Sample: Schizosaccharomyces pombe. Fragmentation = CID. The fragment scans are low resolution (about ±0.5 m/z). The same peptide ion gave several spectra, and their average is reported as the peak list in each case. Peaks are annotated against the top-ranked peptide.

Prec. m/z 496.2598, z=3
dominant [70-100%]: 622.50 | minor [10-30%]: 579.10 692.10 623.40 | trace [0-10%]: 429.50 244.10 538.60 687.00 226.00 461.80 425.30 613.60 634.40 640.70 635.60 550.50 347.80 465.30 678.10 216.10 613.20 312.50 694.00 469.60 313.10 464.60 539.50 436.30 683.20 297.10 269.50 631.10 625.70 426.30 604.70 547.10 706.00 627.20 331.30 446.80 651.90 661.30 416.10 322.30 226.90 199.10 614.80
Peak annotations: {"425.30": "y3 +LHR", "347.80": "y6^2 +GVL", "429.50": "y7^2 +Y", "550.50": "y9^2 +EI", "579.10": "y10^2 +G", "622.50": "y11^2 +S", "687.00": "y12^2 +E", "244.10": "b2 +NE", "216.10": "a2", "426.30": "y3 isotope"}
Best match: NESGEIYGVLLHR
Reliability: 0.99
Lower-ranked matches: none in contention
PTMs: none | Formula: C65H103N19O21 | Protein: U3 small nucleolar RNA-associated protein 6 (utp6, O60188) | Residues: 333-345 | Stretches of unproven order: E5-I6, G8-L10, L11-R13